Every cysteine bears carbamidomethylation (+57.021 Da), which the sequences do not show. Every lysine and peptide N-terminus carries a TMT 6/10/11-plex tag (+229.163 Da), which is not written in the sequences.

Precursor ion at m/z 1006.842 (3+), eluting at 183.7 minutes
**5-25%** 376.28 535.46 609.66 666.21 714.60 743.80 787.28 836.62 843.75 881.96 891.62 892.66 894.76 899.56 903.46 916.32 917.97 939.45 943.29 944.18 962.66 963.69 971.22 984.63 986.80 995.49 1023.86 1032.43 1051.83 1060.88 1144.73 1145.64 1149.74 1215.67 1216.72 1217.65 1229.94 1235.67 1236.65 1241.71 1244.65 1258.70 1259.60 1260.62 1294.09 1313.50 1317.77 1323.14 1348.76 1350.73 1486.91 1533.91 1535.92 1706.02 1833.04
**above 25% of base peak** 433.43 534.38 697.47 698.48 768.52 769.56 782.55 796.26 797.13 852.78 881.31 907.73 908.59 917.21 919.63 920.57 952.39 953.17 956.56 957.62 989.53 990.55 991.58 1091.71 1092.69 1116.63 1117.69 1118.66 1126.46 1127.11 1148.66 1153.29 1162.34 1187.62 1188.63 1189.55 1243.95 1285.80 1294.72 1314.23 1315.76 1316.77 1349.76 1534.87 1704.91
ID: QAFT[Formyl]DVATGSLGQGLGAACGMAYTGK
Assignment confidence: toss-up, 50%
Other candidates: QAFTDVAT[Formyl]GSLGQGLGAACGMAYTGK, long shot, 25%; QAFTDVATGS[Formyl]LGQGLGAACGMAYTGK, long shot, 5%
Protein: Transketolase (TKT, P29401)
Position in protein: 115-140
Species: Homo sapiens
Ion assignments for the leading candidate: 376.28: y1, 433.43: y2, 534.38: y3, 535.46: y3 iso1, 697.47: y4, 698.48: y4 iso1, 743.80: y13(2+), 768.52: y5, 796.26: b14(2+), 843.75: b15-H2O(2+), 852.78: b15(2+), 881.31: b16(2+), 899.56: y6, 907.73: b17-H2O(2+), 919.63: b6, 920.57: b6 iso1, 943.29: b18-H2O(2+), 952.39: b18(2+), 956.56: y7, 990.55: b7, 1060.88: b20(2+), 1091.71: b8, 1116.63: y8, 1126.46: b21(2+), 1148.66: b9, 1149.74: b9 iso1, 1187.62: y9, 1217.65: b10-H2O, 1235.67: b10, 1236.65: b10 iso1, 1258.70: y10, 1315.76: y11, 1348.76: b11, 1533.91: b13

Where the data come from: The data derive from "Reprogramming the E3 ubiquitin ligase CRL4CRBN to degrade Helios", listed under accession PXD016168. The analysed material came from Homo sapiens. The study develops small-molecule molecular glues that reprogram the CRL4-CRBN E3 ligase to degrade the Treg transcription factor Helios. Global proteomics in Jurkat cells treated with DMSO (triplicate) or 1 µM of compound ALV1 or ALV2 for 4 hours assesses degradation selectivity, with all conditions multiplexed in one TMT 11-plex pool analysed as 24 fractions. Recorded for this sample: run type: fraction series; strain: Jurkat; material: cells; health: T-cell acute lymphoblastic leukemia cell line; time: 4 hours; tmt channels: vehicle (DMSO) x3, ALV1 1 µM, ALV2 1 µM; fraction: 18. The digest was prepared with trypsin. Instrument: Orbitrap Fusion Lumos (fragmentation by CID). Fragment m/z values are accurate only to about 0.5.